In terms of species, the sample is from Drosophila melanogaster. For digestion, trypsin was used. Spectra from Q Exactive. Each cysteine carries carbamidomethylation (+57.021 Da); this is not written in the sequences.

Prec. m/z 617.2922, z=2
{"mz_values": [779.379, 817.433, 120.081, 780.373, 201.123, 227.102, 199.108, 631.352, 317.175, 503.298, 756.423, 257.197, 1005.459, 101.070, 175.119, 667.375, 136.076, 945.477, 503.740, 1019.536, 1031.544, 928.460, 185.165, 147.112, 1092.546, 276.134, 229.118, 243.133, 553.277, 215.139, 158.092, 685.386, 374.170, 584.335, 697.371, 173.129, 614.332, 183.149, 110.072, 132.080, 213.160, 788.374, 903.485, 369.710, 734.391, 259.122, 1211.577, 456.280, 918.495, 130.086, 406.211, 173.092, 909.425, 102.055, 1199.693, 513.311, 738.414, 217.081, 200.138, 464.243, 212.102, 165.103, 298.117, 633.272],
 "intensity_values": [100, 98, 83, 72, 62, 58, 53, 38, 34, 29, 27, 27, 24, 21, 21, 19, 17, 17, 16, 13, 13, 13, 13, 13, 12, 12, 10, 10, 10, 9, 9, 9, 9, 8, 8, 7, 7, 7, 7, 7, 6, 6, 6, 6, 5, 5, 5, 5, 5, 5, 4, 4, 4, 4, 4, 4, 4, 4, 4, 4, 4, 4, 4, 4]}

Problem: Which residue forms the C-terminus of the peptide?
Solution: Lysine (K)

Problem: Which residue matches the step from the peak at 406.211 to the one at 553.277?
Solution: The spacing comes out at 147.066. That corresponds to phenylalanine (F), residue mass 147.068.

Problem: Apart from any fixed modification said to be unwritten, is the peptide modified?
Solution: Negative.

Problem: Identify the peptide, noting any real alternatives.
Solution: DIPEPEFMQK 95%

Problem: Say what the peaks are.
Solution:
- 101.070: Q immonium
- 102.055: E immonium
- 120.081: F immonium
- 130.086: y1-NH3
- 147.112: y1
- 201.123: a2
- 229.118: b2
- 374.170: int PEF
- 406.211: y3
- 553.277: y4
- 633.272: int PEFMQ
- 779.379: y6
- 1005.459: y8

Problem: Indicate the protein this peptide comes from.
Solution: Cilia- and flagella-associated protein 43 (Dmel\CG17687, Q9VU57), residues 1044 to 1053.